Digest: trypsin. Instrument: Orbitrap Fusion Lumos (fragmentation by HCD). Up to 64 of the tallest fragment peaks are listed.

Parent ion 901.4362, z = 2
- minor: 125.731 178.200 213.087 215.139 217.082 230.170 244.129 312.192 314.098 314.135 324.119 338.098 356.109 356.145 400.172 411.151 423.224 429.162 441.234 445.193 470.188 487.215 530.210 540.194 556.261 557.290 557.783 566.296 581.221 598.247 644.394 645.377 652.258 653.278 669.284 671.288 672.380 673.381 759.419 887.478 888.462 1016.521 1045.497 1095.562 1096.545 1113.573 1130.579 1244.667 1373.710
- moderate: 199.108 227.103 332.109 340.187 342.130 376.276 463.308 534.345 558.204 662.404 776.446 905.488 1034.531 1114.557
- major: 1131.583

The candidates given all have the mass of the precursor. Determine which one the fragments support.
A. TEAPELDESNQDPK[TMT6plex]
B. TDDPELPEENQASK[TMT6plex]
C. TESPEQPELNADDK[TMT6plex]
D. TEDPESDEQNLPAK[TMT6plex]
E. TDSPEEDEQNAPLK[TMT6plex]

B = TDDPELPEENQASK[TMT6plex].

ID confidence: confident
Peak annotations: 199.108 -> int(PE-CO), 213.087 -> int(DP), 217.082 -> b2, 227.103 -> int(PE), 230.170 -> tag ion, 314.098 -> b3-H2O, 324.119 -> int(DPE-H2O), 332.109 -> b3, 340.187 -> int(PEL), 342.130 -> int(DPE), 356.145 -> int(PEE), 376.276 -> y1, 411.151 -> b4-H2O, 429.162 -> b4, 463.308 -> y2, 470.188 -> int(PEEN), 530.210 -> a5, 534.345 -> y3, 540.194 -> b5-H2O, 557.290 -> y8-H2O²⁺, 557.783 -> y8-NH3²⁺, 558.204 -> b5, 566.296 -> y8²⁺, 598.247 -> int(PEENQ), 644.394 -> y4-H2O, 645.377 -> y4-NH3, 653.278 -> b6-H2O, 662.404 -> y4, 669.284 -> int(PEENQA), 671.288 -> b6, 759.419 -> y5-NH3, 776.446 -> y5, 887.478 -> y6-H2O, 888.462 -> y6-NH3, 905.488 -> y6, 1016.521 -> y7-H2O, 1034.531 -> y7, 1113.573 -> y8-H2O, 1114.557 -> y8-NH3, 1131.583 -> y8, 1244.667 -> y9, 1373.710 -> y10